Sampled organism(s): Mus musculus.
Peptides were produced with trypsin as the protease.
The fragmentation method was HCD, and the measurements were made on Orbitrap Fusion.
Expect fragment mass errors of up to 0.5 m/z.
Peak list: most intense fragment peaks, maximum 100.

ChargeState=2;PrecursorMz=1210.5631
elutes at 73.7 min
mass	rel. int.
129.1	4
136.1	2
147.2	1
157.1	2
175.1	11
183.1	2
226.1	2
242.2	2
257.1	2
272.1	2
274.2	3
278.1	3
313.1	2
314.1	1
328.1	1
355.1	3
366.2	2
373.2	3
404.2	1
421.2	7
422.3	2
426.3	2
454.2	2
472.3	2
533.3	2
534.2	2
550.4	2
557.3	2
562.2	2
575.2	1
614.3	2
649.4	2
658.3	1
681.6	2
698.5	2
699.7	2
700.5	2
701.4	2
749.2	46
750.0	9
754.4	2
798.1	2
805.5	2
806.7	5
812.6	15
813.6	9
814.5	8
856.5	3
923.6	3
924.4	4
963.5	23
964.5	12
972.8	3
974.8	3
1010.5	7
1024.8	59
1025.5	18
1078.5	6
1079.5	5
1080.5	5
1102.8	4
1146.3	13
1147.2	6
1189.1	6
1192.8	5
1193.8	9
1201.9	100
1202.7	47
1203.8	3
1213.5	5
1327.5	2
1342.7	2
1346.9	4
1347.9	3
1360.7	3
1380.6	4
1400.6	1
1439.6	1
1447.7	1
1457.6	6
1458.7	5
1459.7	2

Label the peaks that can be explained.
175.1	y1 +R
274.2	y2 +V
421.2	y3 +F
649.4	y5 +VE
805.5	y7 +GV
963.5	y9 +GT
1078.5	y10 +D
749.2	y13 2+ +VYR
923.6	y16 2+ +YAD
1024.8	y18 2+ +VC
1146.3	y21 2+ +AGD
373.2	b4
472.3	b5 +V
575.2	b6 +C
924.4	b9 +YAD
1457.6	b13
257.1	y2-NH3
1380.6	y12-NH3
183.1	b2-H2O
355.1	b4-H2O
454.2	b5-H2O
557.3	b6-H2O
1439.6	b13-H2O
1201.9	p-H2O 2+
136.1	Imm-Y
422.3	y3 isotope
964.5	y9 isotope
1079.5	y10 isotope
1458.7	b13 isotope

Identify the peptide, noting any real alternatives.
EAGDVCYADVYRDGTGVVEFVR, high, 99%

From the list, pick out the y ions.
y1, y2, y3, y5, y7, y9, y10, y13, y16, y18 and y21.

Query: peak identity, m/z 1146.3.
Peak at m/z 1146.3, assigned y21 2+: the last 21 residues (AGDVCYADVYRDGTGVVEFVR), charge 2+.